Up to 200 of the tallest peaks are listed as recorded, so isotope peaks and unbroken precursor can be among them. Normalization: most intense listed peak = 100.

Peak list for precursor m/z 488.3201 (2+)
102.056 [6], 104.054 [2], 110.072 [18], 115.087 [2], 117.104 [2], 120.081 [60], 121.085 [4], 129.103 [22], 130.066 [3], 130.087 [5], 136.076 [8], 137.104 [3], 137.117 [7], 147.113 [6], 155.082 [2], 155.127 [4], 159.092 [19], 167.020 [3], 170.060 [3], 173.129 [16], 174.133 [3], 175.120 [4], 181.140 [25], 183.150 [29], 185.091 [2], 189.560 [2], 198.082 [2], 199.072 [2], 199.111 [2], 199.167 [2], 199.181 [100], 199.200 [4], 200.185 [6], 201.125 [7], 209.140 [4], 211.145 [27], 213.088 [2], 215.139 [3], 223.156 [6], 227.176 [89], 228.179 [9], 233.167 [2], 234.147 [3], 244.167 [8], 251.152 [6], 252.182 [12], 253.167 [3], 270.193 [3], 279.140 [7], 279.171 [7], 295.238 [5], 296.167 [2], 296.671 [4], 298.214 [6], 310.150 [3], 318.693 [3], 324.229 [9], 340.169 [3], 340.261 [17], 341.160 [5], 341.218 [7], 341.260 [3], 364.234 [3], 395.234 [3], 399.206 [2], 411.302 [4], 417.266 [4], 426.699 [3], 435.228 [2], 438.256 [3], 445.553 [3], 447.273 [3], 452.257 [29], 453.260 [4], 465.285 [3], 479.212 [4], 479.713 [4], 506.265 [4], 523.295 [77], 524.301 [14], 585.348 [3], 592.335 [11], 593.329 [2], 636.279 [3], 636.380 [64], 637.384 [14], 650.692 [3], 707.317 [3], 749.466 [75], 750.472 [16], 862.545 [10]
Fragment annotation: y1 (181.140) | y2 (296.167) | y3 (395.234) | y4 (452.257) | y5 (523.295) | y6 (636.380) | y6^2 (318.693) | y7 (749.466) | y8 (862.545) | b2 (227.176) | b3 (340.261) | y2-17 (279.140) | y4-17 (435.228) | y5-17 (506.265) | a2 (199.181) | internal LLA (298.214) | internal LAGV (341.218) | a2 isotope (200.185) | b2 isotope (228.179) | y4 isotope (453.260) | y5 isotope (524.301) | y6 isotope (637.384) | y7 isotope (750.472)
Proposed peptide: LLLLAGVDR(+6.02)
ID confidence: confident
PTMs: a heavy SILAC label on R9
Molecular formula: C38[13C]6H80N12O12
Precursor error: +3.7 ppm
Matched intensity: 57%
Backbone bonds with an ion: 8 of 8
From protein: Protein phosphatase methylesterase 1 (PPME1, Q9Y570)
Location: 317-325
Organism: Homo sapiens
Neutral mass: 974.626 Da
Residues the ladder does not order: none

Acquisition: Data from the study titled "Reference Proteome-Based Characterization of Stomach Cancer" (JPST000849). Material from Homo sapiens was analysed. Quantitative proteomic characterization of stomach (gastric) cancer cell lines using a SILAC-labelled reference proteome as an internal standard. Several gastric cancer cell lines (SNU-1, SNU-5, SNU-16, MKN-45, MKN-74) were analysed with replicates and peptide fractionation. Digestion: trypsin. Setup: Q Exactive, HCD.